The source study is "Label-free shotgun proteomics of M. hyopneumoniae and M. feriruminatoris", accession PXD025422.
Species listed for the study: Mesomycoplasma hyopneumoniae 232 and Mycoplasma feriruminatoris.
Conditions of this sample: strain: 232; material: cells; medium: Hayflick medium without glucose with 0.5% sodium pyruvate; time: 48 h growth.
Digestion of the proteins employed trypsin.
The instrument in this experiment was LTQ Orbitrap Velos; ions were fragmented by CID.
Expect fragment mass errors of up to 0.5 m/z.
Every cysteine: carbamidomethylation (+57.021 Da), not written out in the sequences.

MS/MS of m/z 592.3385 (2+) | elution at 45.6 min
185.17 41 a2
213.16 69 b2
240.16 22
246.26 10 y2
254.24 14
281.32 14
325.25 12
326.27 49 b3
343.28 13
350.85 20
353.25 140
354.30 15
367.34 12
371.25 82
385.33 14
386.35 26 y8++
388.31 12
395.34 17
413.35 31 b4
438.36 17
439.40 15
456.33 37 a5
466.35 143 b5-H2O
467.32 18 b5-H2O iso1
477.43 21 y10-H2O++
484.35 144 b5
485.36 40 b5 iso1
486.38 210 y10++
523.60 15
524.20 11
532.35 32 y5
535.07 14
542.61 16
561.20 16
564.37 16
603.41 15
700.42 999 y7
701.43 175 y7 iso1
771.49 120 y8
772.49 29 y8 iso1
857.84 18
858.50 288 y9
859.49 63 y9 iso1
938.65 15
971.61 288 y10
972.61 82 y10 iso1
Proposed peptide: VIISAPAGNDVK
Confidence: near certain
PTMs: none | Elemental formula: C52H90N14O17 | Backbone bonds with an ion: 6 of 11 | Protein match: Glyceraldehyde-3-phosphate dehydrogenase (gap, Q602B4) | Species: Mesomycoplasma hyopneumoniae | Stretches of unproven order: V1-I2, P6-A7, G8-D10, V11-K12